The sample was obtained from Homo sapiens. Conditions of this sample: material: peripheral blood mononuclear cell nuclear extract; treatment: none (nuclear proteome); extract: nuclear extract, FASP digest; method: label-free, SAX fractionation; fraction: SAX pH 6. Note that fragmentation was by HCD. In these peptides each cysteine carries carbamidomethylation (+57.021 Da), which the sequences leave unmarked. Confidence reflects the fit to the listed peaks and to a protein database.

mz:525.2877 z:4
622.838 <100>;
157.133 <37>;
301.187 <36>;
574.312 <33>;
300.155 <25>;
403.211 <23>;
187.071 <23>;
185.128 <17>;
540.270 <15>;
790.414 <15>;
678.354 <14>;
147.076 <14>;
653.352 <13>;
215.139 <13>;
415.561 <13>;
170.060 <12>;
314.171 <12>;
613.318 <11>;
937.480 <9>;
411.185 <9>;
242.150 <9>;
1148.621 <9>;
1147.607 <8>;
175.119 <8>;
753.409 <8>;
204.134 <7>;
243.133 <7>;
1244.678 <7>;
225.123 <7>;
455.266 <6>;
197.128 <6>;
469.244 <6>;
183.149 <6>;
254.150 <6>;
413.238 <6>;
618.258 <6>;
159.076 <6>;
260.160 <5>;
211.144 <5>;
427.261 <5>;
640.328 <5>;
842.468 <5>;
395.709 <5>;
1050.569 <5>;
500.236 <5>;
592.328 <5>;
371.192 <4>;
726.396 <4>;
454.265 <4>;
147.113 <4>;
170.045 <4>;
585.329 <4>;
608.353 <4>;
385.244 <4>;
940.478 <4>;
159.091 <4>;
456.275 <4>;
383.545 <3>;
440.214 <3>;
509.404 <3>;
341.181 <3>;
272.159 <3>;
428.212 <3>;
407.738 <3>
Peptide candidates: {"AIELGELQPPLFHLHPMR": "99%"}
PTMs: none
Chemical formula: C97H152N26O24S
Calculated mass: 2097.1194 Da
Intensity explained: 71%
Backbone bonds with an ion: 13 of 17
Source protein: Mitogen-activated protein kinase kinase kinase kinase 2 (MAP4K2, Q12851)
Stretches of unproven order: A1-I2, L4-E6, P16-M17
Peak annotations: 157.133 is a2, 159.076 is int. GE-CO, 175.119 is y1, 183.149 is int. PL-CO, 185.128 is b2, 187.071 is int. GE, 211.144 is int. PL, 215.139 is int. IE-CO, 225.123 is int. IE-H2O, 242.150 is int. LQ, 243.133 is int. IE, 300.155 is int. ELG, 314.171 is b3, 371.192 is int. ELQ, 395.709 is y6++, 403.211 is y3, 413.238 is int. IELG, 415.561 is y10+++, 428.212 is int. GELQ, 455.266 is int. PPLF, 469.244 is y7++, 540.270 is y4, 574.312 is y9++, 608.353 is int. PLFHL, 613.318 is b6, 622.838 is y10++, 653.352 is y5, 678.354 is y11-NH3++, 726.396 is b7, 790.414 is y6, 937.480 is y7, 1050.569 is y8, 1147.607 is y9, 1244.678 is y10